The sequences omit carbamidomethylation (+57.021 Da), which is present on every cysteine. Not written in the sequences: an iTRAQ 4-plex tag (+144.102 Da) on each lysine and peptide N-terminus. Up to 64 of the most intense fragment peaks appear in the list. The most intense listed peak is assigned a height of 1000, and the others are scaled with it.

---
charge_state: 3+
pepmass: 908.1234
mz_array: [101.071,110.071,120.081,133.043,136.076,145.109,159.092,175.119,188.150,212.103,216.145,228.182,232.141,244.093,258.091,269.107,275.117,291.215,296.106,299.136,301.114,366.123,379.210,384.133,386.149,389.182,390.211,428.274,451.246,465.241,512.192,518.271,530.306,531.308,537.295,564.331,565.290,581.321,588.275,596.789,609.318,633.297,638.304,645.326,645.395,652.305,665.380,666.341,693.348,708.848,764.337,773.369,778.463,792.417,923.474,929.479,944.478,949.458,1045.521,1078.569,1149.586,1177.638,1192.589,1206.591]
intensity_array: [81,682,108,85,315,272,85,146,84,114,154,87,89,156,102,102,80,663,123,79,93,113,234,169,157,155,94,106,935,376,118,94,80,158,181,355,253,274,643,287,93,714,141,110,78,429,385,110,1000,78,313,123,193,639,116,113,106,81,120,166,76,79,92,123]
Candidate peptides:
* AYWQVHMDQLEVGNELTLCK 0.99
Mods: only the fixed ones | Monoisotopic mass: 2721.3498 Da | Backbone bonds with an ion: 16 of 19 | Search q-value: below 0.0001 | Measured neutral mass: 2721.348 Da | Stretches of unproven order: M7-D8, G13-E15
Fragment assignments:
ion	m/z
imm(Q)	101.07
imm(H)	110.07
imm(C(cam))	133.04
imm(Y)	136.08
tag ion	145.11
imm(W)	159.09
a1	188.15
b1	216.15
DQ internal	244.09
HM internal	269.11
y1	291.22
GNE internal	301.11
b2	379.21
HMD internal	384.13
y2	451.25
b6²⁺	465.24
HMDQ internal	512.19
a3	537.30
y3	564.33
b3	565.29
b8²⁺	588.28
y10-NH3²⁺	645.33
b9²⁺	652.31
y4	665.38
b4	693.35
b10²⁺	708.85
b11²⁺	773.37
y5	778.46
b5	792.42
b6	929.48
y8	1078.57
y9	1177.64

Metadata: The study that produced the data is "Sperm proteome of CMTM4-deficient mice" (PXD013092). Organism(s): Mus musculus. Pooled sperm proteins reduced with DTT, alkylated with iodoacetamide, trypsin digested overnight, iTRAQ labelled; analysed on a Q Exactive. The sample: material: sperm; itraq mix: Cmtm4 knockout and wild type. Digestion enzyme: trypsin. Instrument used: Q Exactive.